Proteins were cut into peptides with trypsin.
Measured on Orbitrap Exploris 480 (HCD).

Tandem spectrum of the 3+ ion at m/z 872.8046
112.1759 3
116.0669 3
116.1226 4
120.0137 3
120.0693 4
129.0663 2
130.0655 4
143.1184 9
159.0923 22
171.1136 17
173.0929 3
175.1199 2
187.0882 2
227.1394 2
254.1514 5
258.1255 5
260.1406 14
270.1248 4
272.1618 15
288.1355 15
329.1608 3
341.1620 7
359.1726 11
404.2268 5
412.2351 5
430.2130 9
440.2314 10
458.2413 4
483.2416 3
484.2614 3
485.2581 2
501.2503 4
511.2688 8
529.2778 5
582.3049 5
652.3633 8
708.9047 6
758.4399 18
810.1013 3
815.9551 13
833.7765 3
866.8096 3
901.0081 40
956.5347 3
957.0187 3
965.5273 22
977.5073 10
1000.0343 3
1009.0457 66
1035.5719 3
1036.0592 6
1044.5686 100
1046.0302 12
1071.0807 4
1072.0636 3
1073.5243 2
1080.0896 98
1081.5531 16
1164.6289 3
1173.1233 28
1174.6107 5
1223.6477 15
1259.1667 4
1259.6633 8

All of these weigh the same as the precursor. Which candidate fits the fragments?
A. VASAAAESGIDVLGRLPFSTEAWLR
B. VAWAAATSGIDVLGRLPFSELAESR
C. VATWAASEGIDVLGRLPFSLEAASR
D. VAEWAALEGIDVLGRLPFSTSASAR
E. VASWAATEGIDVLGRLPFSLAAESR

Answer C: VATWAASEGIDVLGRLPFSLEAASR. Matched b and y ions by option: 7 for A, 5 for B, 19 for C, 5 for D and 11 for E.

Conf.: 99%
Peak assignments:
175.1199  y1
404.2268  y4
977.5073  y9
652.3633  y12++
708.9047  y13++
758.4399  y14++
815.9551  y15++
901.0081  y17++
965.5273  y18++
1009.0457  y19++
1044.5686  y20++
1080.0896  y21++
1173.1233  y22++
1223.6477  y23++
1259.1667  y24++
171.1136  b2
272.1618  b3
458.2413  b4
529.2778  b5
957.0187  y18-NH3++
1000.0343  y19-H2O++
1036.0592  y20-NH3++
1071.0807  y21-H2O++
254.1514  b3-H2O
440.2314  b4-H2O
511.2688  b5-H2O
582.3049  b6-H2O
143.1184  a2
173.0929  internal AT
258.1255  internal WA
260.1406  internal TW-CO
270.1248  internal TW-H2O
288.1355  internal TW
329.1608  internal WAA
341.1620  internal ATW-H2O
359.1726  internal ATW
430.2130  internal ATWA
159.0923  immonium W
1259.6633  y24++ M+1